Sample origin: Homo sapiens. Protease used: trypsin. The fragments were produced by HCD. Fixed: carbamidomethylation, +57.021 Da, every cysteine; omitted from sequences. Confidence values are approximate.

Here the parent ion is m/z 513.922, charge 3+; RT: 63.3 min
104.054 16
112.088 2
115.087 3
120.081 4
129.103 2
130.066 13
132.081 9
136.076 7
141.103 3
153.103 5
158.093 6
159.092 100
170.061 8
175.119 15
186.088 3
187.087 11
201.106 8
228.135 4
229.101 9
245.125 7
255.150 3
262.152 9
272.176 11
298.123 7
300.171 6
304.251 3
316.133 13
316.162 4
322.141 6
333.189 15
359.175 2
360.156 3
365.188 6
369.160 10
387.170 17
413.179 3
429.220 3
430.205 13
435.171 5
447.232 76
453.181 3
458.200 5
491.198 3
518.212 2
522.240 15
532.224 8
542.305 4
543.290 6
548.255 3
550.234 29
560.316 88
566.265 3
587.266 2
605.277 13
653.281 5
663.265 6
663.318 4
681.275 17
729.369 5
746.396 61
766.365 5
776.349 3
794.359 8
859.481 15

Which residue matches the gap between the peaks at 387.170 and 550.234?
The separation is 163.064, consistent with tyrosine (Y) at residue mass 163.063.

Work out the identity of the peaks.
| m/z | ion |
|---|---|
| 175.12 | y1 +R |
| 262.15 | y2 +S |
| 333.19 | y3 +A |
| 447.23 | y4 +N |
| 560.32 | y5 +L |
| 746.40 | y6 +W |
| 859.48 | y7 +L |
| 229.10 | b2 +PM |
| 316.13 | b3 +S |
| 387.17 | b4 +A |
| 550.23 | b5 +Y |
| 681.28 | b6 +M |
| 794.36 | b7 +L |
| 158.09 | y1-NH3 |
| 245.13 | y2-NH3 |
| 316.16 | y3-NH3 |
| 429.22 | y4-H2O |
| 430.21 | y4-NH3 |
| 542.31 | y5-H2O |
| 543.29 | y5-NH3 |
| 729.37 | y6-NH3 |
| 365.19 | y6-NH3 2+ |
| 298.12 | b3-H2O |
| 369.16 | b4-H2O |
| 532.22 | b5-H2O |
| 663.27 | b6-H2O |
| 776.35 | b7-H2O |
| 201.11 | a2 |
| 359.18 | a4 |
| 522.24 | a5 |
| 653.28 | a6 |
| 766.37 | a7 |
| 186.09 | internal NA |
| 228.14 | internal LN |
| 272.18 | internal LW-CO |
| 300.17 | internal LW |
| 322.14 | internal SAY |
| 453.18 | internal MSAY |
| 104.05 | Imm-M |
| 112.09 | Imm-R-NH3 |
| 136.08 | Imm-Y |
| 159.09 | Imm-W |

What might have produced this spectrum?
PMSAYMLWLNASR
Posterior probability: 0.99
Close rivals: none

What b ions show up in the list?
b2, b3, b4, b5, b6 and b7.